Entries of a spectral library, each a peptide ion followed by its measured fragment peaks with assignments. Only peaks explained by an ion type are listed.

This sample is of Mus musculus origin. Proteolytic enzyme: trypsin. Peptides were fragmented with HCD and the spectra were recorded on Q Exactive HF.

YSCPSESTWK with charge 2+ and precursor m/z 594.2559
102.055 | 0.12 imm E; 129.102 | 0.37 y1-18; 130.087 | 0.14 y1-17; 136.076 | 1.00 imm Y
147.113 | 0.24 y1; 223.108 | 0.34 a2; 233.092 | 0.37 b2-18; 251.102 | 0.14 b2
333.192 | 0.12 y2; 336.101 | 0.12 b3-18; 417.704 | 0.24 y7(2+); 434.241 | 0.06 y3
469.212 | 0.03 y8(2+); 521.273 | 0.12 y4; 650.311 | 0.08 y5; 737.345 | 0.17 y6
834.399 | 0.46 y7; 937.409 | 0.30 y8; 1024.441 | 0.20 y9
Chance of being right: 0.99

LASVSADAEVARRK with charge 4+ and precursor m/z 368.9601
112.087 | 0.05 imm R-17; 129.102 | 0.18 y1-18; 130.086 | 0.11 y1-17; 147.113 | 0.15 y1
157.134 | 0.36 a2; 185.129 | 0.26 b2; 254.150 | 0.33 b3-18; 256.129 | 0.08 int(SVS-18)
272.159 | 0.15 b3; 274.139 | 0.07 int(SVS); 315.214 | 0.21 y5(2+); 316.116 | 0.07 int(DAE)
353.216 | 0.15 b4-18; 371.228 | 0.08 b4; 379.734 | 0.31 y6(2+); 406.742 | 0.15 y7-17(2+)
415.254 | 0.87 y7(2+); 440.250 | 0.09 b5-18; 463.761 | 0.12 y8-18(2+); 464.258 | 0.20 y8-17(2+)
472.767 | 1.00 y8(2+); 499.282 | 0.05 y9-18(2+); 499.774 | 0.06 y9-17(2+); 508.286 | 0.37 y9(2+)
513.322 | 0.08 y4-17; 542.798 | 0.07 y10-18(2+); 543.293 | 0.06 y10-17(2+); 551.803 | 0.22 y10(2+)
612.393 | 0.09 y5-17; 741.434 | 0.05 y6-17
Chance of being right: 0.99